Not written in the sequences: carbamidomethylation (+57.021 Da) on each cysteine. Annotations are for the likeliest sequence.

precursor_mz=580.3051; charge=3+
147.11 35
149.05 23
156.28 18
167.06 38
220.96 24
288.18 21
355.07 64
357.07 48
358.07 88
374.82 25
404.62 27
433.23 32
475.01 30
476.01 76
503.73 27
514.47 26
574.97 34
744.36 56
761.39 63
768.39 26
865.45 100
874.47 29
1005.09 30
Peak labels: [(147.11, "y1"), (768.39, "y6"), (865.45, "y7"), (433.23, "y7++"), (761.39, "b6"), (874.47, "b7"), (744.36, "b6-NH3")]
Peptide candidates:
1) KFEELNIPSKYNEK | 0.90
Share of listed intensity explained: 36%
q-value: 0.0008
Source protein: Polyadenylate-binding protein-interacting protein 1, putative (PBANKA_0939600, A0A509AJ49)
Position in protein: 3181-3194
Residues the ladder does not order: K1-N6, S9-E13

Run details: In terms of species, the sample is from Plasmodium berghei ANKA. The study examines how the cGMP-dependent protein kinase PKG controls calcium signals in malaria parasites through its partner protein ICM1. Phosphoproteomic analysis in Plasmodium berghei gametocytes maps a densely phosphorylated ICM1 region whose phosphorylation depends on PKG activity. Proteins separated by SDS-PAGE, 180-220 kDa band excised, in-gel trypsin digestion, TiO2 then Fe-NTA phosphopeptide enrichment; nanoLC C18 90 min gradient, Orbitrap Fusion Lumos DDA with HCD. Enzymatic digestion was performed using trypsin. Note that the instrument was Orbitrap Fusion Lumos.